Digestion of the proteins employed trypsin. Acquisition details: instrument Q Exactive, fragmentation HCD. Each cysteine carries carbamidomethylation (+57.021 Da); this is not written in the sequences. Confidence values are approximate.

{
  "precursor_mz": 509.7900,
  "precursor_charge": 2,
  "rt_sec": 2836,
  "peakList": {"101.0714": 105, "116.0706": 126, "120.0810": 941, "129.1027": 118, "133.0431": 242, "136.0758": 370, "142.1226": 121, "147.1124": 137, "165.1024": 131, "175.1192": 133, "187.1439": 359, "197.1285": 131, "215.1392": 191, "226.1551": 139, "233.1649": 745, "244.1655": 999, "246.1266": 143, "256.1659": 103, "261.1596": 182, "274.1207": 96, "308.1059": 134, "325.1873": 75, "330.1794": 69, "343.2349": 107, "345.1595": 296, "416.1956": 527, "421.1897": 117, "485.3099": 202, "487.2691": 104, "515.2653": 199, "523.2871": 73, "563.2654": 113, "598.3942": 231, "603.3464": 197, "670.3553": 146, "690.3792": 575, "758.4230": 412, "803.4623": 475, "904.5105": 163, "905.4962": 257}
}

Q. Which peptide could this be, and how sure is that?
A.
* IFCLAAVPK - 99%

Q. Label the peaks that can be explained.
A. 244.1655 -> y2 | 120.0810 -> immonium F | 233.1649 -> a2 | 416.1956 -> internal CLAA | 758.4230 -> y7 | 345.1595 -> internal CLA | 905.4962 -> y8 | 133.0431 -> immonium C(cam) | 598.3942 -> y6 | 485.3099 -> y5 | 261.1596 -> b2 | 246.1266 -> internal CL-CO | 226.1551 -> y2-H2O | 147.1124 -> y1 | 308.1059 -> internal FC | 197.1285 -> internal VP | 129.1027 -> y1-H2O | 421.1897 -> b3 | 343.2349 -> y3 | 256.1659 -> internal LAA | 274.1207 -> internal CL

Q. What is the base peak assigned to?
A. The peak at m/z 244.1655 is y2: the last 2 residues (PK), charge 1+.

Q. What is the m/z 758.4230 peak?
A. m/z 758.4230 is due to y7, that is, the last 7 residues (CLAAVPK), charge 1+.

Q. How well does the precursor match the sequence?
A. The m/z calculates to 509.7913, so the error is -2.6 ppm.